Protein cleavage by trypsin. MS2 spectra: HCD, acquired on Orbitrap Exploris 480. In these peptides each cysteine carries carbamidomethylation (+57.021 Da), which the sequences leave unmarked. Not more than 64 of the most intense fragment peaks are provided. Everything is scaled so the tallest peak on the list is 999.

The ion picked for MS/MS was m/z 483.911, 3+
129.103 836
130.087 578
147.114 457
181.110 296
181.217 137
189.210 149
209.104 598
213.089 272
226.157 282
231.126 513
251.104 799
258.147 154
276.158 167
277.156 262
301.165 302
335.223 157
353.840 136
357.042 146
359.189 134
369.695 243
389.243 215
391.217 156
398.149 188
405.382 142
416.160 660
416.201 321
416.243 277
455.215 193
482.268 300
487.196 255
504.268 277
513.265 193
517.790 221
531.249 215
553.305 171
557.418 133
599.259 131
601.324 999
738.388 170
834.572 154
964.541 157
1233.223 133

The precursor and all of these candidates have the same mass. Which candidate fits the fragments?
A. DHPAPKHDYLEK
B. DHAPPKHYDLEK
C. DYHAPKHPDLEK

Result: C, DYHAPKHPDLEK. The matched b and y ions number 4 for A, 5 for B and 13 for C.

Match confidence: almost certain, 99%
What each peak is:
m/z 601.324: y5
m/z 129.103: y1-H2O
m/z 251.104: a2
m/z 416.160: b3
m/z 209.104: int(HA)
m/z 130.087: y1-NH3
m/z 147.114: y1
m/z 416.201: b7-H2O++
m/z 301.165: y5++
m/z 482.268: y8++
m/z 181.110: int(HA-CO)
m/z 226.157: int(PK)
m/z 504.268: y4
m/z 213.089: int(PD)
m/z 487.196: b4
m/z 369.695: y6++
m/z 517.790: y9++
m/z 389.243: y3
m/z 531.249: b9++
m/z 455.215: int(PDLE)
m/z 398.149: b3-H2O
m/z 738.388: y6
m/z 276.158: y2
m/z 391.217: y10+++
m/z 258.147: y2-H2O